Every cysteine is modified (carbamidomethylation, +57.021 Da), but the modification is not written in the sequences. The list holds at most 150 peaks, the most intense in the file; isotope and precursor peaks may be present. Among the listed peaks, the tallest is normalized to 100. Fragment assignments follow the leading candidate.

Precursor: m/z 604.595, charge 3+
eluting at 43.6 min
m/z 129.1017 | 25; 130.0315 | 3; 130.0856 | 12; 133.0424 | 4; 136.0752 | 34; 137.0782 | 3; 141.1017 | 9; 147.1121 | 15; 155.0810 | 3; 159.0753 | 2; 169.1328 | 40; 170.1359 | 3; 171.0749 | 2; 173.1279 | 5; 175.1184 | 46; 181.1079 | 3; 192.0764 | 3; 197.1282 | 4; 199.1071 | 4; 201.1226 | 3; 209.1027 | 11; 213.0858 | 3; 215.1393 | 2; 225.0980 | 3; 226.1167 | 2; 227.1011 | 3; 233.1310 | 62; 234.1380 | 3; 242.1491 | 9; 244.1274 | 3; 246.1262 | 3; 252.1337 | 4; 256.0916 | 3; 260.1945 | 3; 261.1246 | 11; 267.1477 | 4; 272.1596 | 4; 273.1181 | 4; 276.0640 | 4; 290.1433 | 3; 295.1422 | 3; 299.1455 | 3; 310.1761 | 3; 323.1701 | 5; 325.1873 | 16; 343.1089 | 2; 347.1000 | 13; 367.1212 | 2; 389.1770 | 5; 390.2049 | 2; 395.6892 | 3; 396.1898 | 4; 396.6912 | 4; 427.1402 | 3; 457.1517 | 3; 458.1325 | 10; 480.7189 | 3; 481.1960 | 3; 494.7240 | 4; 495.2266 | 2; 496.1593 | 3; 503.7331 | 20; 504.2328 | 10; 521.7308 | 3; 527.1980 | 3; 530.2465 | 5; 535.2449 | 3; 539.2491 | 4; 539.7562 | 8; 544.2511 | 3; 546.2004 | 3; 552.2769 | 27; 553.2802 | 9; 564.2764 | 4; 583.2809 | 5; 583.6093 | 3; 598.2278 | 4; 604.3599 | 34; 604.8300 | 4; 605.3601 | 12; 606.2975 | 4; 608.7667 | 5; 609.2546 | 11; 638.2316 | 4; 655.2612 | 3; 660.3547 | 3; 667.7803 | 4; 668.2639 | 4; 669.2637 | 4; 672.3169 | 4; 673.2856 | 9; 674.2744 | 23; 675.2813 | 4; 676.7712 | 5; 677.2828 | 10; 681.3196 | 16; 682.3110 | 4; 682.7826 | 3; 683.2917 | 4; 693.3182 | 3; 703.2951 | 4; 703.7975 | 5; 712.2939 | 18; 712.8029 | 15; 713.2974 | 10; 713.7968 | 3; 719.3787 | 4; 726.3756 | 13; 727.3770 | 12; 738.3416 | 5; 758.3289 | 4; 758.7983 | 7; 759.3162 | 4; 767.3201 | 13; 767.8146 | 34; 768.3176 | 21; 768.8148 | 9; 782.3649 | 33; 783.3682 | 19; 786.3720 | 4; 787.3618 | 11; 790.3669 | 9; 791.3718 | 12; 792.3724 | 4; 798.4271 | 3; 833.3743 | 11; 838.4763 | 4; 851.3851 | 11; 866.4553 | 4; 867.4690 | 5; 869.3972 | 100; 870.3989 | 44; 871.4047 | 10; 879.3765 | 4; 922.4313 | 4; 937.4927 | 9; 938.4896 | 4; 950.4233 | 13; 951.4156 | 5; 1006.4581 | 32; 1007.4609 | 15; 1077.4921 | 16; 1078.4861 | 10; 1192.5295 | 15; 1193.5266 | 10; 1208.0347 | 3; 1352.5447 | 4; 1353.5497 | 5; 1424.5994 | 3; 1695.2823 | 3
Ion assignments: 175.1184 (y1+ +R); 290.1433 (y2+ +D); 552.2769 (y4+ +YV); 681.3196 (y5+ +E); 782.3649 (y6+ +T); 869.3972 (y7+ +S); 1006.4581 (y8+ +H); 503.7331 (y8++); 1077.4921 (y9+ +A); 539.2491 (y9++); 1192.5295 (y10+ +D); 1352.5447 (y11+ +C); 676.7712 (y11++); 261.1246 (b2+ +M(ox)L); 389.1770 (b3+ +Q); 712.2939 (b12++); 273.1181 (y2-NH3+); 535.2449 (y4-NH3+); 851.3851 (y7-H2O+); 494.7240 (y8-H2O++); 530.2465 (y9-H2O++); 667.7803 (y11-H2O++); 668.2639 (y11-NH3++); 703.2951 (y12-H2O++); 767.3201 (y13-H2O++); 767.8146 (y13-NH3++); 197.1282 (b2-CH4SO+); 325.1873 (b3-CH4SO+); 879.3765 (b8-CH4SO+); 233.1310 (a2+); 181.1079 (AH-CO internal); 209.1027 (AH internal); 225.0980 (HS internal); 242.1491 (LQ internal); 276.0640 (CD internal); 347.1000 (ACD internal); 133.0424 (imm(C(cam))); 136.0752 (imm(Y)); 137.0782 (imm(Y) isotope); 495.2266 (y8-H2O++ isotope); 504.2328 (y8++ isotope); 553.2802 (y4+ isotope); 703.7975 (y12-H2O++ isotope); 768.3176 (y13-NH3++ isotope); 768.8148 (y13-NH3++ 2nd isotope); 783.3682 (y6+ isotope); 870.3989 (y7+ isotope); 871.4047 (y7+ 2nd isotope); 1007.4609 (y8+ isotope); 1078.4861 (y9+ isotope); 1193.5266 (y10+ isotope); 1353.5497 (y11+ isotope)
ID: M(ox)LQACDAHSTEYVDR, 99%
Mods: oxidation on M1
Chemical formula: C73H114N22O28S2
Backbone bonds with an ion: 13 of 14
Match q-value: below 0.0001
Precursor neutral mass: 1810.763 Da
Residues whose order the peaks leave open: M1-L2

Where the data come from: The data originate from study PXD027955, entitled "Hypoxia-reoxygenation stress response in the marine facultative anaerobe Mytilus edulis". This sample is of Mytilus edulis origin. Sample conditions: material: digestive gland mitochondria; extract: phosphoprotein enrichment; treatment: normoxic control. The protein sample was treated with trypsin for digestion. The instrument was Q Exactive.